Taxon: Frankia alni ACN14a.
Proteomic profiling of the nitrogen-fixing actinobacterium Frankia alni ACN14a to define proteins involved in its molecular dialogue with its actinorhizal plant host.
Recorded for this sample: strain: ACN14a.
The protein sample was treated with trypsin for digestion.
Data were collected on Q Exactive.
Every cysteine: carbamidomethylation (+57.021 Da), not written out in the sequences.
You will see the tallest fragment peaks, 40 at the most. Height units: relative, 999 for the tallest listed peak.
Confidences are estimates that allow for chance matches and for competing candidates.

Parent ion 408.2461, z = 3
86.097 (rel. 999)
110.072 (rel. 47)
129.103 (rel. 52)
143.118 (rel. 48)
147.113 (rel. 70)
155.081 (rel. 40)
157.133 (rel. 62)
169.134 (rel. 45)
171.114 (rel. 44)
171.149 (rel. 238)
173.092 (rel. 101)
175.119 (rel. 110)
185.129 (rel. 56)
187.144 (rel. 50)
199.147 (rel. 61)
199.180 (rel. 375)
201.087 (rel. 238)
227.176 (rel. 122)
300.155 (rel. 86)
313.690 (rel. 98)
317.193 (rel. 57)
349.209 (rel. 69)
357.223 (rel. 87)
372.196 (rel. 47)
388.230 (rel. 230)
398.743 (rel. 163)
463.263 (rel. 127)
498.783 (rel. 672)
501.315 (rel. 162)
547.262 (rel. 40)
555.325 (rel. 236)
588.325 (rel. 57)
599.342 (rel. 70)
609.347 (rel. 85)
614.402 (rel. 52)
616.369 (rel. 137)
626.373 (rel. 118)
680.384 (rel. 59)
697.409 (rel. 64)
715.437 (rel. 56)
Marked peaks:
175.119 → y1+ +R
626.373 → y5+
313.690 → y5++
697.409 → y6+ +A
349.209 → y6++
398.743 → y7++ +V
463.263 → y8++ +E
498.783 → y9++ +A
555.325 → y10++ +L
227.176 → b2+ +IL
609.347 → y5-NH3+
680.384 → y6-NH3+
199.180 → a2+
143.118 → int VA-CO
157.133 → int LA-CO
171.114 → int VA
173.092 → int AE-CO
185.129 → int LA
201.087 → int AE
300.155 → int AEV
86.097 → immonium L/I
Interpretation: ILAEVAPTRPR - almost certain, 99%
Mods: none | Error: -2.4 ppm | Intensity explained: 71% | Bonds covered: 7 of 10 | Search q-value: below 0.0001 | Protein: Molybdopterin molybdenumtransferase (moaA, Q0RC11) | Position in protein: 11-21 | Neutral mass: 1221.716 Da | Stretches of unproven order: P7-P10